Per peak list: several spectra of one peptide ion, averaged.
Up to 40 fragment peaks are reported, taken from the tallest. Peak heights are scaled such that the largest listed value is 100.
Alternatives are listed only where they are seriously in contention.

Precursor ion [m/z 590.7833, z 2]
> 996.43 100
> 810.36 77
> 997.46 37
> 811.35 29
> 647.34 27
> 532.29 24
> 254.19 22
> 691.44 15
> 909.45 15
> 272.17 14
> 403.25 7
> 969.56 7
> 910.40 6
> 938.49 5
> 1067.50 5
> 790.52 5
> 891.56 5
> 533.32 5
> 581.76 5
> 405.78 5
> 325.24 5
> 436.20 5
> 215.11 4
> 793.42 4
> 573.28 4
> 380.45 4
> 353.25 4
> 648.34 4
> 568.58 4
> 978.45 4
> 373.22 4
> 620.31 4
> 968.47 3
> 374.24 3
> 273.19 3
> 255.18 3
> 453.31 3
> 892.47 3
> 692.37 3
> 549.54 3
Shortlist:
1. AISVYDENNR (confident)
Formula: C49H77N15O19
Intensity explained: 79%
Cleavages seen: 6 of 9
From protein: Signal transduction histidine-protein kinase BarA (barA, P0AEC5)
Species: Escherichia coli
Stretches of unproven order: A1-I2, N8-R10
Fragment ions: 996.43 -> y8, 810.36 -> y6, 997.46 -> y8 13C, 811.35 -> y6 13C, 647.34 -> y5, 532.29 -> y4, 254.19 -> b3-H2O, 909.45 -> y7, 272.17 -> b3, 403.25 -> y3, 910.40 -> y7 13C, 891.56 -> y7-H2O, 533.32 -> y4 13C, 405.78 -> y6²⁺, 793.42 -> y6-NH3, 353.25 -> b4-H2O, 648.34 -> y5 13C

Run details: Organism(s): Escherichia coli. Precursors were fragmented using HCD. Expect fragment mass errors of up to 0.5 m/z.